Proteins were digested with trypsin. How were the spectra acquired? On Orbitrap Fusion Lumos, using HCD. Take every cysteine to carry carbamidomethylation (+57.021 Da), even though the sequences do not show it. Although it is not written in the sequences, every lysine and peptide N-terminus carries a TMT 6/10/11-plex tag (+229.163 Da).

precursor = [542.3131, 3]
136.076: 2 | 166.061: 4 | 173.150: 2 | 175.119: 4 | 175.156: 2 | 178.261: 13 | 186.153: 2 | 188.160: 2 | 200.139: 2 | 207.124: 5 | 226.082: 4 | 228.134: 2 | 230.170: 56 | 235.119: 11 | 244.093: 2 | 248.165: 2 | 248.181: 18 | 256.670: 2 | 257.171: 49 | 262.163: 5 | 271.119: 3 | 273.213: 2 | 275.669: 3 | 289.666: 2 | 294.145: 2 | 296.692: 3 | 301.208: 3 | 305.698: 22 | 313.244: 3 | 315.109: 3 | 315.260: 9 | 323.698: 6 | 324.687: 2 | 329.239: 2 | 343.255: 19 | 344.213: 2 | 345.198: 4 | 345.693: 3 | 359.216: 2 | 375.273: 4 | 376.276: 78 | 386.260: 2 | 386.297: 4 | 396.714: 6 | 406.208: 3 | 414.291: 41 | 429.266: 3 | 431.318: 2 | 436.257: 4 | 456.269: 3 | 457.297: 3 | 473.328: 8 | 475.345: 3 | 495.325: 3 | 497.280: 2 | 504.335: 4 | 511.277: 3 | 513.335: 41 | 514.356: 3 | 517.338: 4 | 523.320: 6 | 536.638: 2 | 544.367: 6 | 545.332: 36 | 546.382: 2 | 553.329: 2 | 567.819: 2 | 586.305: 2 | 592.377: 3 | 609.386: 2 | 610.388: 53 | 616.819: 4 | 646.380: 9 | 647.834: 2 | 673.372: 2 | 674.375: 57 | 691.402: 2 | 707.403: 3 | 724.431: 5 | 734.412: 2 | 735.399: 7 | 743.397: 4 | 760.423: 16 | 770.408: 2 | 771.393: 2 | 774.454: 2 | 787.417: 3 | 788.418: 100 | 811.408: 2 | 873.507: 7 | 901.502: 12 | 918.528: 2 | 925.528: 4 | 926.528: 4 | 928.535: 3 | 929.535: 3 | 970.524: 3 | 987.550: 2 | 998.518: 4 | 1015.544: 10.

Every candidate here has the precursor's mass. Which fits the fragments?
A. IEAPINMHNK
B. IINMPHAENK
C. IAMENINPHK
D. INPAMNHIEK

C
Tally of matched b and y ions: 2 for A, 2 for B, 13 for C and 3 for D.

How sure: 0.99
Annotated peaks: [(200.139, "internal-NI-CO"), (207.124, "internal-PH-CO"), (226.082, "internal-EN-H2O"), (228.134, "internal-NI"), (230.170, "tag ion"), (235.119, "internal-PH"), (244.093, "internal-EN"), (257.171, "y2²⁺"), (305.698, "y3²⁺"), (315.260, "a1"), (343.255, "b1"), (376.276, "y1"), (386.297, "a2"), (414.291, "b2"), (495.325, "y2-H2O"), (513.335, "y2"), (517.338, "a3"), (536.638, "p-NH3³⁺"), (545.332, "b3"), (592.377, "y3-H2O"), (610.388, "y3"), (616.819, "b9-NH3²⁺"), (646.380, "a4"), (674.375, "b4"), (707.403, "y4-NH3"), (724.431, "y4"), (760.423, "a5"), (770.408, "b5-H2O"), (771.393, "b5-NH3"), (788.418, "b5"), (873.507, "a6"), (901.502, "b6"), (987.550, "a7"), (998.518, "b7-NH3"), (1015.544, "b7")]